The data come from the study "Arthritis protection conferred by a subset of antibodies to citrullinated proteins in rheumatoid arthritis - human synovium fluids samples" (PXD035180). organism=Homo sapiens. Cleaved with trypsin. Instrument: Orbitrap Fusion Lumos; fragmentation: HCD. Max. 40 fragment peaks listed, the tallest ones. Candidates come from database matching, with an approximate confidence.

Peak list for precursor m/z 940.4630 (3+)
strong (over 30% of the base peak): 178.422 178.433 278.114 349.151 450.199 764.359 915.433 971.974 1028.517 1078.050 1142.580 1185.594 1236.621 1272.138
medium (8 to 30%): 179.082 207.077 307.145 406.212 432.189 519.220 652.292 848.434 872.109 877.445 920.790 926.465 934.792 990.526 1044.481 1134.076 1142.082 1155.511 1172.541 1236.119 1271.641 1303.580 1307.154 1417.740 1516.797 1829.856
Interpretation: (+43.01)-YAATSQVLLPSKDVMQGTDEHVVC(+57.02)K [leaning]
Marked peaks: y2 (307.15); y3 (406.21); y9 (1044.48); y10 (1172.54); y11 (1303.58); y11++ (652.29); y16 (1829.86); y16++ (915.43); y17++ (971.97); y18++ (1028.52); y19++ (1078.05); y20++ (1142.08); y21++ (1185.59); y22++ (1236.12); y23++ (1271.64); y24++ (1307.15); b1 (207.08); b2 (278.11); b3 (349.15); b4 (450.20); b7 (764.36); b8 (877.45); b9 (990.53); b13 (1417.74); b14 (1516.80); y10-NH3 (1155.51); b4-H2O (432.19); b5-H2O (519.22); a1 (179.08); parent-NH3+++ (934.79); y20++ isotope (1142.58); y22++ isotope (1236.62); y23++ isotope (1272.14)